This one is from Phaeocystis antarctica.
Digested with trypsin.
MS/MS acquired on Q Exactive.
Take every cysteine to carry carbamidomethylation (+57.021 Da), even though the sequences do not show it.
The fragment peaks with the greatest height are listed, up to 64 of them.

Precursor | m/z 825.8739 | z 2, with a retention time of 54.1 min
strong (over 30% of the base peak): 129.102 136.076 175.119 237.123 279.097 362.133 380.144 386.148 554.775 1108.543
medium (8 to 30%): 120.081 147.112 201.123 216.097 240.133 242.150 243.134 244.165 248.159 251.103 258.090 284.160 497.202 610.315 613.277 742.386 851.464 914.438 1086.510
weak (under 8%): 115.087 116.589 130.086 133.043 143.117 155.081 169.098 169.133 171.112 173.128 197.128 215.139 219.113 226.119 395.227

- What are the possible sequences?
  YDTYPCQINTFTK [0.99]

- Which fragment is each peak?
  147.112 is y(1); 248.159 is y(2); 395.227 is y(3); 610.315 is y(5); 851.464 is y(7); 1108.543 is y(9); 554.775 is y(9)++; 279.097 is b(2); 380.144 is b(3); 129.102 is y(1)-H2O; 130.086 is y(1)-NH3; 362.133 is b(3)-H2O; 251.103 is a(2); 216.097 is internal NT; 242.150 is internal QI; 258.090 is internal PC; 386.148 is internal PCQ; 613.277 is internal PCQIN; 120.081 is F immonium; 133.043 is C(cam) immonium; 136.076 is Y immonium